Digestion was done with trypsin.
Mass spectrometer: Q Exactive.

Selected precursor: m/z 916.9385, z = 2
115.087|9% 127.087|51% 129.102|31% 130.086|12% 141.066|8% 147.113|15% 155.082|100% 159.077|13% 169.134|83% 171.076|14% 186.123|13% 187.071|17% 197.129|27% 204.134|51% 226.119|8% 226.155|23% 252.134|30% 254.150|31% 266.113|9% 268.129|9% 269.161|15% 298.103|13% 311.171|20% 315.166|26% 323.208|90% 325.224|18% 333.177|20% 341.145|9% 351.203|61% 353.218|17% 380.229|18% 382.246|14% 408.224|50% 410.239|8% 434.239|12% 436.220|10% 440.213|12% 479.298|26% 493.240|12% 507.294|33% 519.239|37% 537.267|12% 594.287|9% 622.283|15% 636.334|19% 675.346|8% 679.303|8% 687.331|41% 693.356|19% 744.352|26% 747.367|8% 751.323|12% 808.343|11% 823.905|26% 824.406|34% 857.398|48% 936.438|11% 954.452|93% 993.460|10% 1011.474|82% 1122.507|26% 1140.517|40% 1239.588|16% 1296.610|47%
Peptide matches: {"GEPGPTGIQ[Deamidated]GPPGPAGEEGK": "good"}
Monoisotopic mass: 1831.8588 Da; Precursor error: +2.0 ppm; Explained intensity: 25%; Bond coverage: 8 of 19; Measured neutral mass: 1831.862 Da
Peak identities:
129.102 y1-H2O
130.086 y1-NH3
147.113 y1
159.077 a2
186.123 y2-H2O
187.071 b2
204.134 y2
226.119 GPA internal
252.134 PGP internal
266.113 b3-H2O
315.166 y3-H2O
333.177 y3
341.145 b4
519.239 y5
687.331 y7
744.352 y8
823.905 y18²⁺
824.406 y18²⁺ 13C